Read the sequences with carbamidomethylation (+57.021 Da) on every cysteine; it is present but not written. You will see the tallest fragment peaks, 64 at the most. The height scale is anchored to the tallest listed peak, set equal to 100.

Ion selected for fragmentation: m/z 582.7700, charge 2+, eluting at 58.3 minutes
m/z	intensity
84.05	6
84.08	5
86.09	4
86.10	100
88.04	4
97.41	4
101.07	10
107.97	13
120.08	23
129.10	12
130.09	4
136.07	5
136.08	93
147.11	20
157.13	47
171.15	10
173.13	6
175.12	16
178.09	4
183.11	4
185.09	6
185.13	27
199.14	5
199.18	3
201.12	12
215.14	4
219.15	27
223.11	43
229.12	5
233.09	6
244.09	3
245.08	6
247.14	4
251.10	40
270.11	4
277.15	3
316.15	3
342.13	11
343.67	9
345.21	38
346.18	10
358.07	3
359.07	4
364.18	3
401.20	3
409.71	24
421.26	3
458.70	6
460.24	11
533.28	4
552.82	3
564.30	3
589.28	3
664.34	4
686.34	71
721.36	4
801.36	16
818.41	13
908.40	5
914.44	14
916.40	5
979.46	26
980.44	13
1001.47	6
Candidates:
1. YSLDPEN(deam)PTK (90%)
Calculated mass: 1163.5346 Da; Precursor error: -7.9 ppm; Explained intensity: 61%; Cleavages seen: 8 of 9; Source protein: Large ribosomal subunit protein uL22 (RPL17, P18621)
Peak assignments: 86.10 -> Imm-L/I, 136.08 -> Imm-Y, 686.34 -> y6, 223.11 -> a2, 251.10 -> b2, 345.21 -> y3, 147.11 -> y1, 801.36 -> y7, 914.44 -> y8, 201.12 -> internal SL, 129.10 -> y1-H2O, 460.24 -> y4, 346.18 -> b3-H2O, 343.67 -> y6++, 233.09 -> b2-H2O, 173.13 -> internal SL-CO, 84.05 -> Imm-E-H2O, 245.08 -> internal EN(deam), 1001.47 -> y9, 229.12 -> internal LD, 84.08 -> Imm-K-NH3, 130.09 -> y1-NH3, 183.11 -> internal SL-H2O, 88.04 -> Imm-D, 316.15 -> internal SLD, 589.28 -> y5, 364.18 -> b3

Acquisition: Sample from Homo sapiens. Sample conditions: material: cord blood-derived erythroid cells; method: label-free, Q Exactive. Protein cleavage by trypsin. Acquired with HCD fragmentation.